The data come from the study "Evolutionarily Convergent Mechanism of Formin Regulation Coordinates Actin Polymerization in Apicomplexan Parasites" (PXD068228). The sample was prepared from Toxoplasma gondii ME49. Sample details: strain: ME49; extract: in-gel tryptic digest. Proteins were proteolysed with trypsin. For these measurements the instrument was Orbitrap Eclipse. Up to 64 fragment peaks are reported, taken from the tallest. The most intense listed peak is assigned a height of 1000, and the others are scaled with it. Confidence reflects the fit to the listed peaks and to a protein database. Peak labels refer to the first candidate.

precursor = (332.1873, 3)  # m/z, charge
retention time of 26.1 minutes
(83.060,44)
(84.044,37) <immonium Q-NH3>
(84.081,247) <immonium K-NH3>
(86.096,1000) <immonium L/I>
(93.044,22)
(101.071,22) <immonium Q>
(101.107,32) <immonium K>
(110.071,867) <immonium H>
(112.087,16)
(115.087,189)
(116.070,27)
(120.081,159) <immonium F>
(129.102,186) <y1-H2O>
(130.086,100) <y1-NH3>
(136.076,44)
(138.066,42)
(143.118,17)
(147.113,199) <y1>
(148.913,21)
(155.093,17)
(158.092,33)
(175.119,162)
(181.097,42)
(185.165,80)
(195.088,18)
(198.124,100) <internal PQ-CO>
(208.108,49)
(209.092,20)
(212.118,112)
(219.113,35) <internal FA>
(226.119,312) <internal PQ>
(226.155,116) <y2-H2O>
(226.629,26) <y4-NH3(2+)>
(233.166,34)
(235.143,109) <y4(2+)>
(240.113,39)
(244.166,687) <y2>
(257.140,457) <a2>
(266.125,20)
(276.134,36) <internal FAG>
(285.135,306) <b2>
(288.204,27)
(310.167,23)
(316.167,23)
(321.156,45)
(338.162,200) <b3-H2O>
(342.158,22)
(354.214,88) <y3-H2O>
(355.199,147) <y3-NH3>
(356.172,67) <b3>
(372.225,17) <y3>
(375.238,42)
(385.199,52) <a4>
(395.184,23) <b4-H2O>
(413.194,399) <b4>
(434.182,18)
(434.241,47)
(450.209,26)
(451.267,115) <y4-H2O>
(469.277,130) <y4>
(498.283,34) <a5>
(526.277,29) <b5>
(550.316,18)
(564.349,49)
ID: HFAGLPQPK (99%)
Modified residues: none; Chemical formula: C47H71N13O11; Mass error: +0.5 ppm; Explained intensity: 82%; Backbone bonds with an ion: 7 of 8; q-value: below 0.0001; Source protein: Peptidase M16 family potein, putative (TGME49_236210, A0A125YS93); Position in protein: 271-279; Organism: Toxoplasma gondii; Neutral mass: 993.540 Da; Order taken from the database: H1-F2